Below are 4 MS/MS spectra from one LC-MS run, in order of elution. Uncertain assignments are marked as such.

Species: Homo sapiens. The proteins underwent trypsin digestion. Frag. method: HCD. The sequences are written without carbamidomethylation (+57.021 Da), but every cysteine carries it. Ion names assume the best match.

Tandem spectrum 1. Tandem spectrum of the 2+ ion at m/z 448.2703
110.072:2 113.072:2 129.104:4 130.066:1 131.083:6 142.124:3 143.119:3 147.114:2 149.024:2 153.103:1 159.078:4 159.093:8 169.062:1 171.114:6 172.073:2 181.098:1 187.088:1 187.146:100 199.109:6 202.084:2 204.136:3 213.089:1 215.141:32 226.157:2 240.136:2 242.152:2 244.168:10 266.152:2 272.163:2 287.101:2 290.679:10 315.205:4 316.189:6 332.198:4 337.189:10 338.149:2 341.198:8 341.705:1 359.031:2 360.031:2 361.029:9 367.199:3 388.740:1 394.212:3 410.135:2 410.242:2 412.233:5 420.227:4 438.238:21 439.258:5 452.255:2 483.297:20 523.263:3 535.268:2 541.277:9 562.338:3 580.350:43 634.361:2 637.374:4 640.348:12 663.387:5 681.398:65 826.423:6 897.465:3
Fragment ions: {"147.114": "y1 +K", "244.168": "y2 +P", "315.205": "y3 +A", "483.297": "y5 +PA", "242.152": "y5++", "580.350": "y6 +P", "290.679": "y6++", "681.398": "y7 +T", "215.141": "b2 +TI", "316.189": "b3 +T", "129.104": "y1-H2O", "226.157": "y2-H2O", "663.387": "y7-H2O", "332.198": "y7-H2O++", "388.740": "y8-H2O++", "634.361": "b7-H2O", "187.146": "a2", "171.114": "internal TP-CO", "181.098": "internal TP-H2O", "199.109": "internal TP", "240.136": "internal PAA", "266.152": "internal PPA", "337.189": "internal PPAA", "367.199": "internal TPPA"}
Shortlist:
1) TITPPAAPK: 99%
Chemical formula: C41H70N10O12
Observed mass: 894.526 Da

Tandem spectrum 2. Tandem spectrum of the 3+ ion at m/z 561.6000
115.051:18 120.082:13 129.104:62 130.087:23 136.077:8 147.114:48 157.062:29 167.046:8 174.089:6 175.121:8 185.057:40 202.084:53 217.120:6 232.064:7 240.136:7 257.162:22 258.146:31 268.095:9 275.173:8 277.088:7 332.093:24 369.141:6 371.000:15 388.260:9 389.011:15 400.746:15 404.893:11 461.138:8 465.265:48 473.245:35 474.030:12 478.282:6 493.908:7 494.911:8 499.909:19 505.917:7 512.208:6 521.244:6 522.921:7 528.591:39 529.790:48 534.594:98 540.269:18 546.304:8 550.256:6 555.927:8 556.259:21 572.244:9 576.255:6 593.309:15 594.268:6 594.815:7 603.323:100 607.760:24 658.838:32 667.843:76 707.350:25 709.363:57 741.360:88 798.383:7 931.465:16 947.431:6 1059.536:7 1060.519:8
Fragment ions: {"147.114": "y1 +K", "275.173": "y2 +Q", "388.260": "y3 +L", "400.746": "y7++", "465.265": "y8++ +E", "529.790": "y9++ +E", "603.323": "y10++ +F", "667.843": "y11++ +E", "741.360": "y12++ +M(ox)", "798.383": "y13++ +N", "202.084": "b2 +SN", "129.104": "y1-H2O", "130.087": "y1-NH3", "257.162": "y2-H2O", "258.146": "y2-NH3", "594.815": "y10-NH3++", "658.838": "y11-H2O++", "709.363": "y12-CH4SO++", "185.057": "b2-NH3", "332.093": "b3-NH3", "461.138": "b4-NH3", "174.089": "a2", "540.269": "precursor-CH4SO+++", "555.927": "precursor-NH3+++", "277.088": "internal M(ox)E", "120.082": "F immonium"}
Shortlist:
1) SNM(ox)EFEERNAALQK: 90%
Chemical formula: C69H111N21O26S
Observed mass: 1681.778 Da

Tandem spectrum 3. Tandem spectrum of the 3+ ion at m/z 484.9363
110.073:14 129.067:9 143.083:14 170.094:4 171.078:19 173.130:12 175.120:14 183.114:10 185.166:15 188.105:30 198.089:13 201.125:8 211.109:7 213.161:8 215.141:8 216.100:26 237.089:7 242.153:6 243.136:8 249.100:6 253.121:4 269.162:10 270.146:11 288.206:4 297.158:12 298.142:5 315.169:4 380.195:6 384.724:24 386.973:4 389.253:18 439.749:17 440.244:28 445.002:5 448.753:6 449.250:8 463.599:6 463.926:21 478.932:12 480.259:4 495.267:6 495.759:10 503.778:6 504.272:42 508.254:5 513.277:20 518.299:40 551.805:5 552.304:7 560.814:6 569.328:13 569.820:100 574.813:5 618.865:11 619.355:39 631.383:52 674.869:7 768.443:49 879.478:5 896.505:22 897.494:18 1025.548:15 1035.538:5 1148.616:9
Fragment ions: {"175.120": "y1 +R", "288.206": "y2 +L", "389.253": "y3 +T", "518.299": "y4 +E", "631.383": "y5 +L", "768.443": "y6 +H", "384.724": "y6++", "896.505": "y7 +Q", "448.753": "y7++", "1025.548": "y8 +Q(deam)", "513.277": "y8++", "569.820": "y9++ +L", "619.355": "y10++ +V", "216.100": "b2 +NT", "315.169": "b3 +V", "879.478": "y7-NH3", "439.749": "y7-H2O++", "440.244": "y7-NH3++", "504.272": "y8-H2O++", "560.814": "y9-H2O++", "198.089": "b2-H2O", "297.158": "b3-H2O", "298.142": "b3-NH3", "188.105": "a2", "478.932": "precursor-H2O+++", "173.130": "internal TV-CO", "183.114": "internal TV-H2O", "185.166": "internal VL-CO", "201.125": "internal TV", "213.161": "internal VL", "215.141": "internal TL", "243.136": "internal LQ(deam)", "380.195": "internal HLE", "508.254": "internal LQ(deam)QH", "110.073": "H immonium"}
Shortlist:
1) NTVLQ(deam)QHLETLR: 80%
2) NTVLQQ(deam)HLETLR: 15%
The fragments leave the site open.
Observed mass: 1451.787 Da

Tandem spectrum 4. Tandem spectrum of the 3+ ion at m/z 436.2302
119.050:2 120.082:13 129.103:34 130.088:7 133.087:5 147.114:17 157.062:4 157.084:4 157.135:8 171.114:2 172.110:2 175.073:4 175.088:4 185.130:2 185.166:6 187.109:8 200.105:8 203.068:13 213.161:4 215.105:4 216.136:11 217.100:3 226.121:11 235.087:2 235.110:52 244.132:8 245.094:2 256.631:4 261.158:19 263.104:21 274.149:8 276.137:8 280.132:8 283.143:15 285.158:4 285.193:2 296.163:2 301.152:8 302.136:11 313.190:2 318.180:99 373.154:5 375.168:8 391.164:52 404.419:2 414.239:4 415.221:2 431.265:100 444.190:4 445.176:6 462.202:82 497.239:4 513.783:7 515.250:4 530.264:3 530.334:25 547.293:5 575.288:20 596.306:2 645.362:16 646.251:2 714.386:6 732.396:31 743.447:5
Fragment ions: {"147.114": "y1 +K", "261.158": "y2 +N", "318.180": "y3 +G", "431.265": "y4 +I", "216.136": "y4++", "530.334": "y5 +V", "645.362": "y6 +D", "732.396": "y7 +S", "263.104": "b2 +DF", "391.164": "b3 +Q", "462.202": "b4 +A", "575.288": "b5 +I", "129.103": "y1-H2O", "130.088": "y1-NH3", "244.132": "y2-NH3", "301.152": "y3-NH3", "414.239": "y4-NH3", "714.386": "y7-H2O", "513.783": "y10-H2O++", "245.094": "b2-H2O", "373.154": "b3-H2O", "444.190": "b4-H2O", "445.176": "b4-NH3", "235.110": "a2", "547.293": "a5", "157.135": "internal AI-CO", "171.114": "internal IG", "172.110": "internal QA-CO", "175.073": "internal SD-CO", "185.130": "internal AI", "185.166": "internal VI-CO", "187.109": "internal DV-CO", "200.105": "internal QA", "203.068": "internal SD", "213.161": "internal VI", "215.105": "internal DV", "276.137": "internal FQ", "285.158": "internal IGN", "302.136": "internal SDV", "313.190": "internal QAI", "415.221": "internal ISDV", "120.082": "F immonium"}
Shortlist:
1) DFQAISDVIGNK: 99%
Chemical formula: C57H91N15O20
Observed mass: 1305.669 Da